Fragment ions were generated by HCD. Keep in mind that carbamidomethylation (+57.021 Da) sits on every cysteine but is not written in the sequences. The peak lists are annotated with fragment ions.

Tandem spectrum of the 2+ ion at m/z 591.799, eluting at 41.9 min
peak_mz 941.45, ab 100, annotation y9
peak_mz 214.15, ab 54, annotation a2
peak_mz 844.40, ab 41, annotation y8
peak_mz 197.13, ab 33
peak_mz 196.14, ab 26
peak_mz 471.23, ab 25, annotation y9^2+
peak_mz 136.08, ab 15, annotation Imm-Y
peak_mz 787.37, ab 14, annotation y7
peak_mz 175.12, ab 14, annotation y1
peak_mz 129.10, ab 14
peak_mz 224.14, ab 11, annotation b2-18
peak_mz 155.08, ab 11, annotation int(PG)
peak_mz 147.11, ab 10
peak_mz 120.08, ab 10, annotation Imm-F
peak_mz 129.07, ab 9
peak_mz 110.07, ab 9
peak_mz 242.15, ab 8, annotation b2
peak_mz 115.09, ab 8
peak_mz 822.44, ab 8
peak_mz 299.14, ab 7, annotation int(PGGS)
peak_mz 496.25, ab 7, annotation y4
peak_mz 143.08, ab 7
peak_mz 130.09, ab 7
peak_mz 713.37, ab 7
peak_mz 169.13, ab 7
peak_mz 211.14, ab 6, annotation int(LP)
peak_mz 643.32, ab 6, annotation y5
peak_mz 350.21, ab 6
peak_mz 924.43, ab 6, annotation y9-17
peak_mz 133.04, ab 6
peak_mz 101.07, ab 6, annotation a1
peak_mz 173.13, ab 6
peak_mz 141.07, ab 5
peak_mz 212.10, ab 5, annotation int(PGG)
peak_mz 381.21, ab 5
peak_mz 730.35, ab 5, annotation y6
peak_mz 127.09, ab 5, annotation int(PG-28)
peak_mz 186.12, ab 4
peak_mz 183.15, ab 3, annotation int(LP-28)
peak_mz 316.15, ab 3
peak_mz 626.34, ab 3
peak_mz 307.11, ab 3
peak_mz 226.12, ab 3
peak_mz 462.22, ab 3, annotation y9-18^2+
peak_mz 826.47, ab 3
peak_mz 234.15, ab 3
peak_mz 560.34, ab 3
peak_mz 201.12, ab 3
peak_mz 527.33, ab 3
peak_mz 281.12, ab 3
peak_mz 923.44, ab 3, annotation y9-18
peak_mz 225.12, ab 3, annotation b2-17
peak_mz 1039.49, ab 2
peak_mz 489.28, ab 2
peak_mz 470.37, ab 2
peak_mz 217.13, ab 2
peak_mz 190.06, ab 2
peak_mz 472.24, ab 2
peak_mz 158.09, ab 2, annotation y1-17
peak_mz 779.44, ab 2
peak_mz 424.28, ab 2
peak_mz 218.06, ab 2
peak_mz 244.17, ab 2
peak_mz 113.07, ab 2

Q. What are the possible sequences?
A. QLPGGSFGYTR
Certainty: secure

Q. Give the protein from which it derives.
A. 4-trimethylaminobutyraldehyde dehydrogenase (ALDH9A1, P49189), residues 133 to 143.

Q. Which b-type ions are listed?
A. b2.

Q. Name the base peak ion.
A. m/z 941.45 is assigned as y9, that is, the last 9 residues (PGGSFGYTR), charge 1+.